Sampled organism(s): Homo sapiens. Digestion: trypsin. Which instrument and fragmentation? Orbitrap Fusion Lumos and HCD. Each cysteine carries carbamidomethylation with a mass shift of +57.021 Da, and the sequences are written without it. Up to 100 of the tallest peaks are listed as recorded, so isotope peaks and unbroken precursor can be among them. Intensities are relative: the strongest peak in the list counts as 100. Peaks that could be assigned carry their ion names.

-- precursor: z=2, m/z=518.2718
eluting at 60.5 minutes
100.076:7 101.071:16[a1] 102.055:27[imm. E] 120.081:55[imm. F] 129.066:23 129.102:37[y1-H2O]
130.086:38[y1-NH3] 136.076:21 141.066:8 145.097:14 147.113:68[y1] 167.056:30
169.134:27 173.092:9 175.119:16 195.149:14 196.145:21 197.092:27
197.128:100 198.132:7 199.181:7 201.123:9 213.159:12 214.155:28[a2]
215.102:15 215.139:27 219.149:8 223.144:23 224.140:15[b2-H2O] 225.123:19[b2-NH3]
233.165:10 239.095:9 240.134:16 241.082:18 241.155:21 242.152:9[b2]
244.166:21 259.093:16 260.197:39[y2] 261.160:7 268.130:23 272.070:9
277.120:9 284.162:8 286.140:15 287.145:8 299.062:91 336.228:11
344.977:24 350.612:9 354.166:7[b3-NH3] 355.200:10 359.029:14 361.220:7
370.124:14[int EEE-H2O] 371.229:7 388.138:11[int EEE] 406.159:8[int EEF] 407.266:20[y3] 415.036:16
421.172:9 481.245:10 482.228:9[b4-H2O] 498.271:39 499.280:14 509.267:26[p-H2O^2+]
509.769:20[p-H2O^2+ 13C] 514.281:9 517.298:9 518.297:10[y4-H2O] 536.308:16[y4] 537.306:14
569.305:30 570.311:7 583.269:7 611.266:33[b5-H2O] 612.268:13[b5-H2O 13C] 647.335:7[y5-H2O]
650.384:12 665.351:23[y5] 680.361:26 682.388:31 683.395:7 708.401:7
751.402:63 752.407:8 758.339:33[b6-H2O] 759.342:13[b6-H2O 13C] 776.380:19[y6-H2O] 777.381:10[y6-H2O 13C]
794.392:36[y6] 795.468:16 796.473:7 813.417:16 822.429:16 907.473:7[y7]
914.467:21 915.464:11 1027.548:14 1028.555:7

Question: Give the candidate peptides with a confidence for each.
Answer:
#1 QLEEEFLK 99%

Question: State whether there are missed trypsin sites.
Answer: None.